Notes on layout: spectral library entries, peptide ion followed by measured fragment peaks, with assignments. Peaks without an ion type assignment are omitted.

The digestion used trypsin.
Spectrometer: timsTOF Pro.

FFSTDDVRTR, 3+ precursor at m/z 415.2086
257.160,5 <y4-H2O^2>
267.146,10 <a2>
332.106,12 <int TDD>
381.196,13 <y6^2>
431.721,10 <y7^2>
466.231,12 <y8-H2O^2>
514.303,14 <y4-NH3>
531.326,35 <y4>
629.334,27 <y5-NH3>
646.352,5 <y5>
744.360,48 <y6-NH3>
761.391,16 <y6>
845.407,32 <y7-NH3>
932.439,25 <y8-NH3>
949.463,100 <y8>
1078.521,14 <y9-H2O>
1096.535,59 <y9>
How sure: very high

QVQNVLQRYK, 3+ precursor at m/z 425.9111
338.184,8 <b3-H2O>
403.749,14 <y6^2>
452.225,62 <b4-H2O>
453.218,13 <b4-NH3>
460.761,11 <y7^2>
552.271,21 <b5-NH3>
565.307,14 <b9^2>
569.294,11 <b5>
576.324,13 <y4-H2O>
577.317,54 <y4-NH3>
594.334,100 <y4>
690.395,12 <y5-NH3>
707.408,88 <y5>
789.454,12 <y6-NH3>
806.486,18 <y6>
903.508,29 <y7-NH3>
920.519,77 <y7>
1031.558,81 <y8-NH3>
1048.586,36 <y8>
How sure: very high

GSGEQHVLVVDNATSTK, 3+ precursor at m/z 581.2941
313.117,5 <b4-H2O>
418.231,5 <y4-H2O>
445.233,7 <b9-H2O^2>
507.273,13 <y5>
578.222,7 <b6-H2O>
596.233,7 <b6>
604.294,15 <y6-NH3>
621.321,32 <y6>
642.355,8 <y12^2>
645.302,6 <b13-NH3^2>
695.307,32 <b7>
697.371,9 <y13-H2O^2>
706.388,5 <y13^2>
719.322,6 <y7-NH3>
736.335,73 <y7>
790.396,26 <b8-H2O>
808.394,50 <b8>
818.377,14 <y8-NH3>
835.409,70 <y8>
889.460,3 <b9-H2O>
907.450,48 <b9>
916.475,8 <y9-H2O>
934.481,49 <y9>
1030.551,13 <y10-NH3>
1047.573,16 <y10>
1597.811,100 <y15>
How sure: very high

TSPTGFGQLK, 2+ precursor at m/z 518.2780
260.197,4 <y2>
286.137,2 <b3>
343.157,2 <int SPTG>
369.173,2 <b4-H2O>
390.177,2 <int GFGQ>
403.194,4 <int PTGF>
415.231,2 <y8-H2O^2>
445.274,7 <y4>
573.264,6 <b6-H2O>
588.273,9 <int PTGFGQ>
592.340,12 <y5>
649.365,56 <y6>
732.403,4 <y7-H2O>
733.383,1 <y7-NH3>
750.411,52 <y7>
758.349,2 <b8-H2O>
829.448,11 <y8-H2O>
847.458,100 <y8>
934.507,6 <y9>
How sure: very high

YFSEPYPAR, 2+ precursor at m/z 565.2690
283.146,12 <a2>
311.135,7 <b2>
326.177,4 <y3-NH3>
343.204,3 <y3>
380.156,4 <b3-H2O>
398.170,2 <b3>
506.268,3 <y4>
586.282,6 <y5-NH3>
603.319,51 <y5>
714.351,4 <y6-H2O>
715.340,2 <y6-NH3>
732.364,18 <y6>
819.388,100 <y7>
948.449,7 <y8-H2O>
966.453,19 <y8>
How sure: very high